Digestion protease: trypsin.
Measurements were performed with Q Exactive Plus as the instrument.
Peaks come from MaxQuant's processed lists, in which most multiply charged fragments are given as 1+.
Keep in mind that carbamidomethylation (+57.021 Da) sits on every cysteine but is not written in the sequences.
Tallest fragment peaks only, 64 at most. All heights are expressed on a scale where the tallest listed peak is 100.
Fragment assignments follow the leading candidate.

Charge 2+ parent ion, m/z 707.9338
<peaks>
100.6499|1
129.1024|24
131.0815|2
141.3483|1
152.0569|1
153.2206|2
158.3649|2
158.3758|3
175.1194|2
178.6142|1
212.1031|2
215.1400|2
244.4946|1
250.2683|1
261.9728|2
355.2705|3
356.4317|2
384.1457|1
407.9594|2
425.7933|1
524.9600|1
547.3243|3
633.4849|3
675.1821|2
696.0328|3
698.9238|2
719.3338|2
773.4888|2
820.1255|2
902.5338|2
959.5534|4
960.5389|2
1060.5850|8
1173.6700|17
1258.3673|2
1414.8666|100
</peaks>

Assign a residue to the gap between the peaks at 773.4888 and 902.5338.
The peaks are 129.0450 apart, matching glutamate (E) with residue mass 129.0426.

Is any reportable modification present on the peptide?
None.

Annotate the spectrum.
175.1194 → y1 +R
547.3243 → y5
773.4888 → y7 +LL
902.5338 → y8 +E
959.5534 → y9 +G
355.2705 → b3 +KLL
698.9238 → p-18^2
1414.8666 → p

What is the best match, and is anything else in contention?
#1 KLLTGELLTLASR	99%

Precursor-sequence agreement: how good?
A theoretical m/z of 707.9350 puts the error at -1.7 ppm.

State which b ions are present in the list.
b3.